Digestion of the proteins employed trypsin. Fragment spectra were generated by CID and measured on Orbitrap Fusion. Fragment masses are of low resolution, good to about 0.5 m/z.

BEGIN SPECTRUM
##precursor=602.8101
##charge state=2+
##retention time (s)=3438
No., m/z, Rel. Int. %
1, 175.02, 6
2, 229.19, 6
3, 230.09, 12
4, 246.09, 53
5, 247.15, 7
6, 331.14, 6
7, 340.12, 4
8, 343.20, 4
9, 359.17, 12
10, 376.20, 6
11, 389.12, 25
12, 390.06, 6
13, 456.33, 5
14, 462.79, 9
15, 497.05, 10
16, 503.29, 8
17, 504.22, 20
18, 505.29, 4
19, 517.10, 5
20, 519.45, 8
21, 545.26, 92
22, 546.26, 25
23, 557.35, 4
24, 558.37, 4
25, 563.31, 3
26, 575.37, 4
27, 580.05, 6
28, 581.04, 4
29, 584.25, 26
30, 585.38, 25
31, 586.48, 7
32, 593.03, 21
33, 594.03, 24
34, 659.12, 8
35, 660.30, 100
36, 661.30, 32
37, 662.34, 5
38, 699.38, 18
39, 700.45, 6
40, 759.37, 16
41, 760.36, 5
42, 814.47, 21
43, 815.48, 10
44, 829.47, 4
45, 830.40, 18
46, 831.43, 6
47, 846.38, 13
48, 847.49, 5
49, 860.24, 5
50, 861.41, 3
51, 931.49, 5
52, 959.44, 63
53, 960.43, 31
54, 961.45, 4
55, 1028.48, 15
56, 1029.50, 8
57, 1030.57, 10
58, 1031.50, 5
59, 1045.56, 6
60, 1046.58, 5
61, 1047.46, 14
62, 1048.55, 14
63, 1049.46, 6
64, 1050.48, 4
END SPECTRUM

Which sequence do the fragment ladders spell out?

The neutral mass of the precursor (m/z 602.8101, 2+) is 1203.606 Da.

y ions read from the C-terminal end; the starting point is water plus a proton (19.018):
y1 175.02: +156.00 = R
y2 246.09: +71.07 = A
y 846.38: +600.29 = a stretch that the mass alone does not identify
Intact peptide (MH+) less the final y ion: 358.23 = E with the terminal +229.16

b ladder, read from the N-terminal end, beginning with a proton (1.007):
b1 359.17: +358.16 = E with the terminal +229.16
b 759.37: +400.20 = a stretch that the mass alone does not identify
b 830.40: +71.03 = A
b 959.44: +129.04 = E
b 1030.57: +71.13 = A
How far from the last b ion to MH+ minus water? 156.03 = R

Putting the steps together: (tmt)-E(400.20 Da)AEAR. This is not a full sequence.

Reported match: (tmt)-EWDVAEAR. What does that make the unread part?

400.20: WDV, 400.175 by calculation
Calculated mass 1203.609 Da; observed 1203.606 Da.

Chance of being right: 99%
Peaks accounted for:
175.02  y1
229.19  y2-17
246.09  y2
331.14  a1
359.17  b1
545.26  y5 or b2
594.03  parent-18^2
660.30  y6 or b3
759.37  b4
760.36  b4 M+1
830.40  b5
831.43  b5 M+1
846.38  y7
847.49  y7 M+1
931.49  a6
959.44  b6
960.43  b6 M+1
1030.57  b7
1031.50  b7 M+1